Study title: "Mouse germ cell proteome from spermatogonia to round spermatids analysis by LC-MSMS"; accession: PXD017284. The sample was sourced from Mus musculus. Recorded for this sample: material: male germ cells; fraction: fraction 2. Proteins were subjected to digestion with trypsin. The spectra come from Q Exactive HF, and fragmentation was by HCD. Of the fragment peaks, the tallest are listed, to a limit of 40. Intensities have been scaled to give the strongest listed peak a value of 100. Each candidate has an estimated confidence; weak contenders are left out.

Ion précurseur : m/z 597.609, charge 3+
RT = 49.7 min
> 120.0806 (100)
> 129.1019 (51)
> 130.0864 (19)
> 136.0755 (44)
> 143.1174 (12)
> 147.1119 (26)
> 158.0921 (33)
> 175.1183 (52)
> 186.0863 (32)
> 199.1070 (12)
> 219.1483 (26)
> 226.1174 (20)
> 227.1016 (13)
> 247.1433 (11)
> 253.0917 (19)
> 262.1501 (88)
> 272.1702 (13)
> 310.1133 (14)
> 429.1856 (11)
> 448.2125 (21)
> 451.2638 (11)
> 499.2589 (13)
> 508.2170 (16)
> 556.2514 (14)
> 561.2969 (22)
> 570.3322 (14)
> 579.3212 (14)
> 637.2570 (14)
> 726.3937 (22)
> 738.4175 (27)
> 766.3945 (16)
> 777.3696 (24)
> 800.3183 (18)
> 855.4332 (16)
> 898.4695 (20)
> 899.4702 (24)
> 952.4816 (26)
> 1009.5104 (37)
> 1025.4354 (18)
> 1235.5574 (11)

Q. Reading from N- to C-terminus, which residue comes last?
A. Arginine [R].

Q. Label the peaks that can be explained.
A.
175.1183,y1 +R
262.1501,y2 +S
508.2170,y4 +MN[Deamidated]
637.2570,y5 +E
800.3183,y6 +Y
1025.4354,y8 +PQ
1235.5574,y10 +PI
247.1433,b2 +VF
556.2514,b5 +GDH
766.3945,b7 +PI
158.0921,y1-NH3
219.1483,a2
226.1174,internal PQ
253.0917,internal DH
310.1133,internal GDH
120.0806,immonium F
136.0755,immonium Y

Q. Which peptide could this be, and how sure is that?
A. {"VFGDHPIPQYEMN[Deamidated]SR": "99%"}

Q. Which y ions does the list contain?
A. y1, y2, y4, y5, y6, y8 and y10.

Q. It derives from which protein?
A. HAUS augmin-like complex subunit 1 (Haus1, Q8BHX1), residues 18 to 32.